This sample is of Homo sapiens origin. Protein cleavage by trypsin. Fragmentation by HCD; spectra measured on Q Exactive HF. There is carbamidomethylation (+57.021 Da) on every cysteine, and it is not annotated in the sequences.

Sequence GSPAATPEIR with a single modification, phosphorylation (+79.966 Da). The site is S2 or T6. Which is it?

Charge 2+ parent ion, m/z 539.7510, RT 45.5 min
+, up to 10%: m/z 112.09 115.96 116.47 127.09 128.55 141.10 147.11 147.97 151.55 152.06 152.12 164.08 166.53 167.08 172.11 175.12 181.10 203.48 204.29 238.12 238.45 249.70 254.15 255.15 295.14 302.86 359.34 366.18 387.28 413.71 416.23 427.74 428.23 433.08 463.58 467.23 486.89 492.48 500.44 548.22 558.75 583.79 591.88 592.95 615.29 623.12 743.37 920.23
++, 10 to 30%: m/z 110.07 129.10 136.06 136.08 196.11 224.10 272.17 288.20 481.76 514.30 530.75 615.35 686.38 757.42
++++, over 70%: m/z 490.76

Judged by y(5) at 615.35, y(6) at 686.38 and y(7) at 757.42, the fit is to S2 and not to T6. The modification is placed on S2, which gives GS(+79.97)PAATPEIR.

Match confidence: firm
Interpreted peaks: precursor-H3PO4^2 (490.76), y(7) (757.42), y(4) (514.30), y(6) (686.38), y(5) (615.35), y(2) (288.20), b(3)-H3PO4 (224.10), b(5)-H3PO4 (366.18), y(1) (175.12), b(6)-H3PO4 (467.23), y(8)^2 (427.74), b(4)-H3PO4 (295.14), Imm-R-NH3 (112.09)